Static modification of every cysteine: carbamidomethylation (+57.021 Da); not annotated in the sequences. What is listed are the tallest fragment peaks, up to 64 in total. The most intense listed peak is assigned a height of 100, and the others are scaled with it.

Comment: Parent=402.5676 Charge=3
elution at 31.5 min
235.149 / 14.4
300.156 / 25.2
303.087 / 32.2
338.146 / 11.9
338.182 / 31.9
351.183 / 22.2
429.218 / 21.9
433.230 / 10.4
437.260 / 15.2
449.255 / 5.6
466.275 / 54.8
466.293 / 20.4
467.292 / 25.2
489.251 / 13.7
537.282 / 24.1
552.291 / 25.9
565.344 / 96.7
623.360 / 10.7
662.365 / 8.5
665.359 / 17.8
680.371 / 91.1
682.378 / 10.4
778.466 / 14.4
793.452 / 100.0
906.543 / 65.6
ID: IGELLDVYRK (confidence 99%)
Modifications: none; Calculated monoisotopic mass: 1204.6816 Da; Precursor mass error: -0.5 ppm; Source protein: DNA-directed RNA polymerase subunit beta (rpoB, Q57CP8); Neutral mass: 1204.681 Da; Residues the ladder does not order: I1-E3, Y8-K10
Ions assigned:
- b3, 300.156
- y3-NH3, 449.255
- y3, 466.275
- y4, 565.344
- y5-H2O, 662.365
- y5, 680.371
- y6, 793.452
- y7, 906.543

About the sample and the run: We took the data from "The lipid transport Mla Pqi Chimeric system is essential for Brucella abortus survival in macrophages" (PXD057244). The origin of the sample is Brucella abortus. Sample details: material: cell lysate; extract: Strep-tag affinity pull-down of MpcA (MagStrep XT beads). Enzyme used for proteolysis: trypsin. Recorded on timsTOF Pro.